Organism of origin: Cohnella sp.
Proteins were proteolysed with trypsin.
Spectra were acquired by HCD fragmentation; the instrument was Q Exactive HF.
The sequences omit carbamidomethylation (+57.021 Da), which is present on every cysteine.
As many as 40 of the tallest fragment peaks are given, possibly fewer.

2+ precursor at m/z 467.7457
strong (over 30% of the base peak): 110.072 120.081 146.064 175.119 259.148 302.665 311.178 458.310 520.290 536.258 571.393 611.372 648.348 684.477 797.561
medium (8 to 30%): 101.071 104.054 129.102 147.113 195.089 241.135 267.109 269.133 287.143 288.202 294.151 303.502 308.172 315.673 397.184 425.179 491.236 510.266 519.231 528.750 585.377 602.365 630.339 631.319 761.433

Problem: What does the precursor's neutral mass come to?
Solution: 933.477 Da, the result of (m/z minus 1.00728) times 2.

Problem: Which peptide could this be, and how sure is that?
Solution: [Acetyl]-MIQPFTR (0.99)

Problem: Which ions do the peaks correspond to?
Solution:
ion	m/z
Imm-Q	101.071
Imm-M	104.054
Imm-F	120.081
a1	146.064
y1	175.119
a2	259.148
b2-H2O	269.133
b2	287.143
y5-H2O²⁺	315.673
y4	520.290
y5-H2O	630.339
y5-NH3	631.319
y5	648.348
y6	761.433
Probable co-eluting peptide: LGHNNIGTEHILLGLIR (4+), giving y2 288.202, b3 308.172, y4 458.310, b5 536.258, y5 571.393, y6 684.477, y7 797.561